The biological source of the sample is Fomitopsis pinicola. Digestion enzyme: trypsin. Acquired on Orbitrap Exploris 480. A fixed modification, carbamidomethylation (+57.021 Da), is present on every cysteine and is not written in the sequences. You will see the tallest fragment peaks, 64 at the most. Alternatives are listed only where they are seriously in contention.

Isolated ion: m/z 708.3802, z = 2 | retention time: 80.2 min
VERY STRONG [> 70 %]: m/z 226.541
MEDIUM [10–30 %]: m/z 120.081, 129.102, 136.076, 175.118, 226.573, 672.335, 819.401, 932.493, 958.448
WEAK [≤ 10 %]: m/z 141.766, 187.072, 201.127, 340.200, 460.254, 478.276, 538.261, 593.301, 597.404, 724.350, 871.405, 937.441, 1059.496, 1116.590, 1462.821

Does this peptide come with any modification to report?
No, there is none to report.

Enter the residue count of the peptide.
Residues: 13.

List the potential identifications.
EGIAILFPDTSPR
Estimated probability: 99%
Other candidates: none found

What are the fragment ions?
| m/z | ion |
|---|---|
| 175.12 | y1 |
| 460.25 | y4 |
| 672.34 | y6 |
| 819.40 | y7 |
| 932.49 | y8 |
| 187.07 | b2 |
| 120.08 | immonium F |